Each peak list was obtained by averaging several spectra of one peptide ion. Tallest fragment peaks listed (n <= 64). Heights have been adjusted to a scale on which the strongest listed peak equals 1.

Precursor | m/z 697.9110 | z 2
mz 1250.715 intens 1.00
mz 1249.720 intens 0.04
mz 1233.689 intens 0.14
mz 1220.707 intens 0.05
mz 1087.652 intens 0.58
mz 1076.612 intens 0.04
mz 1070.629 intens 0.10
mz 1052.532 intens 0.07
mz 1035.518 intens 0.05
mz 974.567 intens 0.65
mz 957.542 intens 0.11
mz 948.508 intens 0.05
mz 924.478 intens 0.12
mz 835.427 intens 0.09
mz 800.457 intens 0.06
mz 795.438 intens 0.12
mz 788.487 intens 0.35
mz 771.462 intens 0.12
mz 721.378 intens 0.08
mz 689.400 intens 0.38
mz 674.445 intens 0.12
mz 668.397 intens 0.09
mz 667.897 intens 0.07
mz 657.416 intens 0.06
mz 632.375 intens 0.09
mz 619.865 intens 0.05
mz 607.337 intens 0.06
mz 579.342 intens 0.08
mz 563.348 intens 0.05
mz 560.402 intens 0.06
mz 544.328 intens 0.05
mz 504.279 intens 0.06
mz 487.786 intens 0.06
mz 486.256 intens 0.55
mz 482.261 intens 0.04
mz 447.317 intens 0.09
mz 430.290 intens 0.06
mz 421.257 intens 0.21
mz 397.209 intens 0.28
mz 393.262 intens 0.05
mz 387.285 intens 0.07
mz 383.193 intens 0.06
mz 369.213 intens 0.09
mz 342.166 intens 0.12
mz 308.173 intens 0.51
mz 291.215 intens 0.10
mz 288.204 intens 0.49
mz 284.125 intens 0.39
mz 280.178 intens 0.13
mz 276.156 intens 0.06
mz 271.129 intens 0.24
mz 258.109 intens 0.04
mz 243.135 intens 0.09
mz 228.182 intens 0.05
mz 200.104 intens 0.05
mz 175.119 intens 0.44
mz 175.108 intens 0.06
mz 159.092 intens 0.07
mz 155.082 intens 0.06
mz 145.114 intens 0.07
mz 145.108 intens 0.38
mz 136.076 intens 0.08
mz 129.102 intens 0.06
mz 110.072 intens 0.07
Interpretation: (itraq4)-YLWNNIK(itraq4)R
Confidence in the match: very strong, 99%
Calculated monoisotopic mass: 1393.8074 Da
Order not shown by the fragments: none
Peak assignments:
* 175.119 = y(1)+
* 447.317 = y(2)+
* 560.402 = y(3)+
* 674.445 = y(4)+
* 788.487 = y(5)+
* 974.567 = y(6)+
* 487.786 = y(6)++
* 1087.652 = y(7)+
* 544.328 = y(7)++
* 308.173 = b(1)+
* 421.257 = b(2)+
* 607.337 = b(3)+
* 721.378 = b(4)+
* 835.427 = b(5)+
* 948.508 = b(6)+
* 1220.707 = b(7)+
* 430.290 = y(2)-NH3+
* 657.416 = y(4)-NH3+
* 771.462 = y(5)-NH3+
* 957.542 = y(6)-NH3+
* 1070.629 = y(7)-NH3+
* 280.178 = a(1)+
* 393.262 = a(2)+
* 579.342 = a(3)+
* 689.400 = parent-NH3++
* 136.076 = immonium Y
* 159.092 = immonium W
* 145.108 = tag ion

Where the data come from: The origin of the sample is Plasmodium falciparum. Precursor fragmentation: HCD.